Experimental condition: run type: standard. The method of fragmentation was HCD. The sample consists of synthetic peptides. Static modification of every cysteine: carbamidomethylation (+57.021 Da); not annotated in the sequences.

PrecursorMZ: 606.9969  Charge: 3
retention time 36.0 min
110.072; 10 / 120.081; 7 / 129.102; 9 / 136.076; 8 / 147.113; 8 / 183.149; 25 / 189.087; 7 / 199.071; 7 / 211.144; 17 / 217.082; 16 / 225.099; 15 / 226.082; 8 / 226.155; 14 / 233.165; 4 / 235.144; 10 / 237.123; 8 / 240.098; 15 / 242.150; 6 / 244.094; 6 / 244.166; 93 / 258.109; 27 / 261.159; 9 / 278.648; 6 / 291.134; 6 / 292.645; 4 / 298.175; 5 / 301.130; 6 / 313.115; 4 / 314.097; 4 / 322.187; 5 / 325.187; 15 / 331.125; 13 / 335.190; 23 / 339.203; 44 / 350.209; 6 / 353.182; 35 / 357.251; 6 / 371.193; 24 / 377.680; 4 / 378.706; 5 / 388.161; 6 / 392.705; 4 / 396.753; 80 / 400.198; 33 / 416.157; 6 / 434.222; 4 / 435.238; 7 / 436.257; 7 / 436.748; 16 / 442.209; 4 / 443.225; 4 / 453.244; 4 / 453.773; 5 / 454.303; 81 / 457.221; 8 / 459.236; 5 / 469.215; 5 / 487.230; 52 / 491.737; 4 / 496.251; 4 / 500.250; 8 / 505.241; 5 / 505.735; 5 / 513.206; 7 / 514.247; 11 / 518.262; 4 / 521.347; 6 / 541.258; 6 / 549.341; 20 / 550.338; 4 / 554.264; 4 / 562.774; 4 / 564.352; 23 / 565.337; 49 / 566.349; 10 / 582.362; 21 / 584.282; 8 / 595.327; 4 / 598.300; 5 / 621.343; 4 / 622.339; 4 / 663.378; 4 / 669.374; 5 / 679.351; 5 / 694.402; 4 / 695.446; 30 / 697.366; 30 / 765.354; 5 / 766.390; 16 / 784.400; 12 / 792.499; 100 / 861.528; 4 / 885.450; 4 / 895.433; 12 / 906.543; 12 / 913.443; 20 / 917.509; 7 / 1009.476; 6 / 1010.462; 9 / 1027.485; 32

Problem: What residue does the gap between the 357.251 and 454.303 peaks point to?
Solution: The match is proline (P): gap 97.052, residue mass 97.053.

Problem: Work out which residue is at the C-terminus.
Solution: The residue is lysine (K).

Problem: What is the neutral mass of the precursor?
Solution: 1817.969 Da = 3 × (m/z − 1.00728).

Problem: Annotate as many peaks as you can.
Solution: 792.499 -> y(7) | 244.166 -> y(2) | 454.303 -> y(4) | 396.753 -> y(7)^2+ | 487.230 -> b(4) | 565.337 -> y(5)-17 | 339.203 -> internal PLQ | 400.198 -> b(3) | 1027.485 -> b(9) | 695.446 -> y(6) | 697.366 -> b(6) | 183.149 -> internal PI-28 | 582.362 -> y(5) | 549.341 -> internal PLQPL | 913.443 -> b(8) | 211.144 -> internal PI | 766.390 -> b(7)-18 | 217.082 -> internal SE | 225.099 -> internal HS | 325.187 -> internal NPL | 226.155 -> y(2)-18 | 331.125 -> internal SEN | 784.400 -> b(7) | 906.543 -> y(8) | 895.433 -> b(8)-18 | 514.247 -> b(9)^2+ | 110.072 -> H immonium | 235.144 -> a(2) | 129.102 -> y(1)-18 | 1010.462 -> b(9)-17 | 147.113 -> y(1) | 457.221 -> b(8)^2+ | 136.076 -> Y immonium | 584.282 -> b(5) | 226.082 -> internal EN-18 | 435.238 -> internal HSPI | 436.257 -> internal PLQP | 199.071 -> internal SE-18 | 189.087 -> internal SE-28 | 1009.476 -> b(9)-18 | 388.161 -> internal YHS | 357.251 -> y(3) | 541.258 -> internal PISEN | 242.150 -> internal LQ | 244.094 -> internal EN | 301.130 -> internal YH | 505.241 -> b(9)-18^2+ | 679.351 -> b(6)-18 | 469.215 -> b(4)-18 | 453.773 -> y(8)^2+ | 459.236 -> a(4) | 298.175 -> internal SPI | 505.735 -> b(9)-17^2+ | 669.374 -> a(6) | 554.264 -> b(10)-17^2+ | 562.774 -> b(10)^2+ | 392.705 -> b(7)^2+ | 453.244 -> internal NPLQ | 313.115 -> internal SEN-18 | 292.645 -> b(5)^2+ | 885.450 -> a(8)

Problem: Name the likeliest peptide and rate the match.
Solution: VYHSPISENPLQPLPK
Estimated confidence: very strong

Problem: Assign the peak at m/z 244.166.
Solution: For m/z 244.166, the assignment is y(2): the last 2 residues (PK), charge 1+.

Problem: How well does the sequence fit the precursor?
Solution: Theory gives m/z 606.9965; the error is then +0.7 ppm.

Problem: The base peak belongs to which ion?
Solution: You are looking at y(7) at m/z 792.499, which corresponds to the last 7 residues (PLQPLPK), charge 1+.

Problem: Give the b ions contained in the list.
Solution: b3, b4, b5, b6, b7, b8, b9 and b10.